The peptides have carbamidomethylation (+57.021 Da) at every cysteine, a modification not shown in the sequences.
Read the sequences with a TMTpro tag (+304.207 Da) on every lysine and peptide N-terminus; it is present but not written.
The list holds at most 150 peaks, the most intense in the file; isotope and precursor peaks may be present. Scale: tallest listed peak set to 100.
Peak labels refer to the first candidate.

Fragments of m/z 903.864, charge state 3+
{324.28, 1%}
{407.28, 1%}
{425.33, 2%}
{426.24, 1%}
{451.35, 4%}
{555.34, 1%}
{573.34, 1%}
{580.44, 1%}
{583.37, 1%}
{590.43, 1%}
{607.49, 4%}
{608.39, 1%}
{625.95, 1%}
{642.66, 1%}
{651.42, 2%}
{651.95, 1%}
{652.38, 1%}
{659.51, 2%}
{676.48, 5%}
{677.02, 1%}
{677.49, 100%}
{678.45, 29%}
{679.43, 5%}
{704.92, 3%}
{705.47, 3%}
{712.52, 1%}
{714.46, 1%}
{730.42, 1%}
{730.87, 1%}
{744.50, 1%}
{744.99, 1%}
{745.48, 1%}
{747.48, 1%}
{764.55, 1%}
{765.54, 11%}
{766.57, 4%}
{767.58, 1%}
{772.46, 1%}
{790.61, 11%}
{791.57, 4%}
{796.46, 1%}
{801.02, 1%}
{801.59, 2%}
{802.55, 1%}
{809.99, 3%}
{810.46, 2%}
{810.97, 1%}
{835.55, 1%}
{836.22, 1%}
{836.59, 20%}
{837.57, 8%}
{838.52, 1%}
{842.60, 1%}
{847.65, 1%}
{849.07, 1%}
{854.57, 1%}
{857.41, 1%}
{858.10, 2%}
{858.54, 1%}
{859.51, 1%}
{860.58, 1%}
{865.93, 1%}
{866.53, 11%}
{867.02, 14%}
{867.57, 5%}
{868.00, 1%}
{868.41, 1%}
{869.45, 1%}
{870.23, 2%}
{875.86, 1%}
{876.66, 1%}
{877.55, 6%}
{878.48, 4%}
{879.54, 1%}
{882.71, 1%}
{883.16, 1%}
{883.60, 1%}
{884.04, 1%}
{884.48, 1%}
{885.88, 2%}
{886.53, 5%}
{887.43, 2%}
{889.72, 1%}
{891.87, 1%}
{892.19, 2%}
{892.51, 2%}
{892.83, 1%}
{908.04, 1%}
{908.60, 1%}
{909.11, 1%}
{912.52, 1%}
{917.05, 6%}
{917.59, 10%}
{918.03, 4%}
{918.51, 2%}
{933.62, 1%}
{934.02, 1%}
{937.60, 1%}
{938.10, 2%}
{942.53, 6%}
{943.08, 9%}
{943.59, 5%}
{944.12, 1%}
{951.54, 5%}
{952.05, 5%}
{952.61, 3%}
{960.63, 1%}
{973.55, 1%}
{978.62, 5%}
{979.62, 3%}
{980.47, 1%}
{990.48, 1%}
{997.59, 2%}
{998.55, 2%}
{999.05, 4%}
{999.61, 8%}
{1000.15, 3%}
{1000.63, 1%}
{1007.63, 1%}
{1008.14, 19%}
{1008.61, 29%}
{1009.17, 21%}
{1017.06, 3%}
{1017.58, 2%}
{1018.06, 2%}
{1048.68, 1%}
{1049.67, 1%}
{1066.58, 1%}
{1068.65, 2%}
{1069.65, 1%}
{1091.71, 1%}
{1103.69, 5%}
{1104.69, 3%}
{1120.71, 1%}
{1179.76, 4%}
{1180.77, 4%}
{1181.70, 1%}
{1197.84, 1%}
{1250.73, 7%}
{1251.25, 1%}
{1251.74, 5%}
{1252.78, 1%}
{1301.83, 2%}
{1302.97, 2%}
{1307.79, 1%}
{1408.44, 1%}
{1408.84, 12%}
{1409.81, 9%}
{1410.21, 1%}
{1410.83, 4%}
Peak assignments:
mz,ion
451.35,y1
677.49,y3
678.45,y3 M+1
704.92,b11²⁺
765.54,b4
766.57,b4 M+1
790.61,y4
791.57,y4 M+1
809.99,b13²⁺
836.59,b5
837.57,b5 M+1
866.53,b14²⁺
877.55,y5
878.48,y5 M+1
917.05,b15²⁺
978.62,y6
979.62,y6 M+1
1008.14,b17-H2O²⁺
1017.06,b17²⁺
1103.69,b8
1104.69,b8 M+1
1250.73,b9
1301.83,y9
1302.97,y9 M+1
1408.84,b11
1409.81,b11 M+1
Match: VM[+15.9949]TIAPGLFGTPLLTSLPEK, probability 99%
Modified residues: oxidation on M2 | Molecular formula: C113[13C]14H211N23[15N]4O34S | Calculated mass: 2708.5684 Da | Cleavages seen: 11 of 19 | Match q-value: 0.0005 | Observed mass: 2708.570 Da | Order not fixed by the main ion series: V1-I4, P6-L8, G10-T11, P12-L13, P18-E19

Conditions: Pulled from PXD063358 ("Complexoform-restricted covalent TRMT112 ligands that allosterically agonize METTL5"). The sample comes from Homo sapiens. Recorded for this sample: strain: Ramos; material: cells; extract: streptavidin enrichment of probe-labelled proteins (protein-directed ABPP); method: TMT multiplex, MS3, Orbitrap; multiplexed conditions: DMSO or competitors FWG-1A, FWG-1B, FWG-2A, FWG-2B (50 µM, 3 h) followed by alkyne probes FWG-3A, FWG-3B, FWG-4A, FWG-4B (10 µM, 1 h); fraction: 01. Digestion: trypsin. Ions fragmented via CID. Expect fragment mass errors of up to 0.5 m/z.